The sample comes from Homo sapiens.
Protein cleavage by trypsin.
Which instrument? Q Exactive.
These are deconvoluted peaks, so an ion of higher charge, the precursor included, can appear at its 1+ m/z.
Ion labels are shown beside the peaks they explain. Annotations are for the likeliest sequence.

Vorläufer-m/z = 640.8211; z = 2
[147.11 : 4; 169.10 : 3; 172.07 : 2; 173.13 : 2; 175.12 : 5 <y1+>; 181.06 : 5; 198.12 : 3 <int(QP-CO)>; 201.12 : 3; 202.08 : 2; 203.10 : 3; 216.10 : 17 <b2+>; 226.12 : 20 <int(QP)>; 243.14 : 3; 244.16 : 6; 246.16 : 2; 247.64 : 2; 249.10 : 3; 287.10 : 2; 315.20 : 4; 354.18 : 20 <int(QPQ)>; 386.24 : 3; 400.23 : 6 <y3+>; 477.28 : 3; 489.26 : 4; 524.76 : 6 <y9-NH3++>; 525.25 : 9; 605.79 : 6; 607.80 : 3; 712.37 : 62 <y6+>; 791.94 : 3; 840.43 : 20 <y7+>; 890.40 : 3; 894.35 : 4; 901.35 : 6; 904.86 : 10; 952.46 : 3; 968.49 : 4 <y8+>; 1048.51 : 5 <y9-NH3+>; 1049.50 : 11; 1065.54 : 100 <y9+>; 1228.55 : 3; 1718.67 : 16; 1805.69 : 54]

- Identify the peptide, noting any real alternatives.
  SQPQQPSQPQR 0.99

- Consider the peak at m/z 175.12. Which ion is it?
  The peak at m/z 175.12 belongs to y1+, i.e. the last residue (R), charge 1+.

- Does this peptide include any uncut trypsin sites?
  No missed cleavages.